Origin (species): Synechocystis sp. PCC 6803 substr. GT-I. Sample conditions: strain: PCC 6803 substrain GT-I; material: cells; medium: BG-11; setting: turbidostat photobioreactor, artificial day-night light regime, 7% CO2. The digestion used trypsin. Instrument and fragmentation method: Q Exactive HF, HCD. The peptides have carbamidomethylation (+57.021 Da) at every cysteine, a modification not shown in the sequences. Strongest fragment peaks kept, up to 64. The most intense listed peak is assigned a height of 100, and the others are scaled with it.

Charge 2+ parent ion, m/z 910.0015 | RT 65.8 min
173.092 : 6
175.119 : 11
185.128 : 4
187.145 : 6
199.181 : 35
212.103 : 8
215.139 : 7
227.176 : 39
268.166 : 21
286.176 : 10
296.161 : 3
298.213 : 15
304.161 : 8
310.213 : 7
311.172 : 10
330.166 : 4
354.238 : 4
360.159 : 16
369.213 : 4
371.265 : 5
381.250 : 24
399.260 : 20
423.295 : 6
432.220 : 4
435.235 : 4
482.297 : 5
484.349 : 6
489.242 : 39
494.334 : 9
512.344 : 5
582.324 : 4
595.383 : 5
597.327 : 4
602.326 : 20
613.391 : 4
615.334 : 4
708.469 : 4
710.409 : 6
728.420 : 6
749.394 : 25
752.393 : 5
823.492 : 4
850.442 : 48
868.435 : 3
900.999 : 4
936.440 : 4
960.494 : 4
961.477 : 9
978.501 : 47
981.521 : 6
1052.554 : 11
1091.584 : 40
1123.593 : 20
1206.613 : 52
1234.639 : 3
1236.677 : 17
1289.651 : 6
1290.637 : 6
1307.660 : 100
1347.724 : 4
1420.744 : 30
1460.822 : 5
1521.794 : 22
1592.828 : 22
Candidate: LLATLTDLQTFLGQER
Est. probability: 99%
Precursor error: -0.1 ppm
Backbone bonds with an ion: 14 of 15
Precursor neutral mass: 1817.988 Da
Order taken from the database: none
Explained peaks: 175.12 y1; 304.16 y2; 432.22 y3; 489.24 y4; 602.33 y5; 749.39 y6; 850.44 y7; 978.50 y8; 1091.58 y9; 1206.61 y10; 1307.66 y11; 1420.74 y12; 1521.79 y13; 1592.83 y14; 227.18 b2; 298.21 b3; 399.26 b4; 512.34 b5; 613.39 b6; 728.42 b7; 960.49 y8-H2O; 961.48 y8-NH3; 1289.65 y11-H2O; 1290.64 y11-NH3; 752.39 y13-H2O++; 381.25 b4-H2O; 494.33 b5-H2O; 595.38 b6-H2O; 710.41 b7-H2O; 823.49 b8-H2O; 199.18 a2; 371.27 a4; 484.35 a5; 901.00 prec-H2O++; 173.09 internal AT; 185.13 internal LA; 187.15 internal TL-CO; 215.14 internal TL; 268.17 internal LAT-H2O; 286.18 internal LAT; 330.17 internal LTD